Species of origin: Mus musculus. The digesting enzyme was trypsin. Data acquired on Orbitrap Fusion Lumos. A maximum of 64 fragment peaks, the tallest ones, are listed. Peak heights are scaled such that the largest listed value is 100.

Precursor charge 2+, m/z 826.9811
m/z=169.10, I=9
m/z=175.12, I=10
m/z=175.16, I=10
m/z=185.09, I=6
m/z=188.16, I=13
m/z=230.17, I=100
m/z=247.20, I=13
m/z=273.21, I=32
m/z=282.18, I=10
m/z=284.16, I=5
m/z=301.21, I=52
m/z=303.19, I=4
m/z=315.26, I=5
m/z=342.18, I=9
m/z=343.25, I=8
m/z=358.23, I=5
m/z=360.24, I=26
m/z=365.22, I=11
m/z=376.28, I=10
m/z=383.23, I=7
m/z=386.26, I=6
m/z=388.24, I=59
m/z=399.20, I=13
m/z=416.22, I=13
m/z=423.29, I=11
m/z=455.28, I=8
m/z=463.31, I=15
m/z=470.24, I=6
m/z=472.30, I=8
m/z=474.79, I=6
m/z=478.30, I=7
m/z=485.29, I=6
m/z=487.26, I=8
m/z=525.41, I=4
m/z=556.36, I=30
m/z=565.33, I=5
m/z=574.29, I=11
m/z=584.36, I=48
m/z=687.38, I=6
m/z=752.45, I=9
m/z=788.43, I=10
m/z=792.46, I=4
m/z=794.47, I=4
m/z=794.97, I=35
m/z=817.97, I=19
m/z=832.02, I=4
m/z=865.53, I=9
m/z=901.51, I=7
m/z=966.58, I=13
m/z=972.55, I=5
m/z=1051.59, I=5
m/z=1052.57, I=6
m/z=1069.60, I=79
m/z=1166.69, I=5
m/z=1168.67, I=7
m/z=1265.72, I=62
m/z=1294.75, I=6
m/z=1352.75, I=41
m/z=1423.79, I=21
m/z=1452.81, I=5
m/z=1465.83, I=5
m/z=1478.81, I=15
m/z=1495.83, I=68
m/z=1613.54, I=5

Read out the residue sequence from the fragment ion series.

Precursor at m/z 826.9811 and 2+, hence neutral mass 1651.948 Da.

The y ladder begins at 19.018 (water plus a proton) and is read from the C-terminus:
y1 175.12: +156.10 = R
y(n) 416.22: +241.10 = a gap, left open
y(n) 487.26: +71.04 = A
y(n) 574.29: +87.03 = S
y(n) 687.38: +113.09 = L/I
y(n) 788.43: +101.05 = T
y(n) 901.51: +113.08 = L/I
y(n) 972.55: +71.04 = A
y(n) 1069.60: +97.05 = P
y(n) 1168.67: +99.07 = V
y(n) 1265.72: +97.05 = P
y(n) 1352.75: +87.03 = S
The whole peptide (MH+) lies 300.20 above the last y ion, matching A with the terminal +229.16

b-ion series, N-terminus onward, starting at 1.007 (a proton):
b1 301.21: +300.20 = A with the terminal +229.16
b2 388.24: +87.03 = S
b3 485.29: +97.05 = P
b4 584.36: +99.07 = V
b6 752.45: +168.09 = tentatively A + P, order unknown
b7 865.53: +113.08 = L/I
b8 966.58: +101.05 = T
b10 1166.69: +200.11 = tentatively L/I + S, or T + V, order unknown
b(n) 1294.75: +128.06 = tentatively Q, or A + G, order unknown
Going from the last b ion to the whole peptide (MH+ minus water): 340.19 = a gap, left open

Joining the ladders at b 1294.75 and y 416.22: 57.01 = G
Joining the ladders at b 1294.75 and y 175.12: 184.09 = tentatively P + S, order unknown

Combined: (tmt)-ASPVPALTLSAG<gap 184.09>R. These steps give only the mass of each gap. L is written for L/I.

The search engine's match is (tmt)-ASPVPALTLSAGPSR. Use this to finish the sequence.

184.09 = PS (calculated 184.085)
Peptide mass: 1651.946 Da (calculated).

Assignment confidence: 0.99
Fragment annotation: int(PA) (169.10), y1 (175.12), int(SP) (185.09), whole tag (230.17), a1 (273.21), int(PAL) (282.18), int(SPV) (284.16), b1 (301.21), y3-NH3 (342.18), a2 (360.24), int(PVPA) (365.22), int(PALT) (383.23), b2 (388.24), y4-NH3 (399.20), y4 (416.22), y5-NH3 (470.24), int(PVPAL) (478.30), b3 (485.29), y5 (487.26), a4 (556.36), y6 (574.29), b4 (584.36), y7 (687.38), b6 (752.45), y8 (788.43), parent-H2O++ (817.97), b7 (865.53), y9 (901.51), b8 (966.58), y10 (972.55), y11-H2O (1051.59), y11-NH3 (1052.57), y11 (1069.60), b10 (1166.69), y12 (1168.67), y13 (1265.72), b12 (1294.75), y14 (1352.75)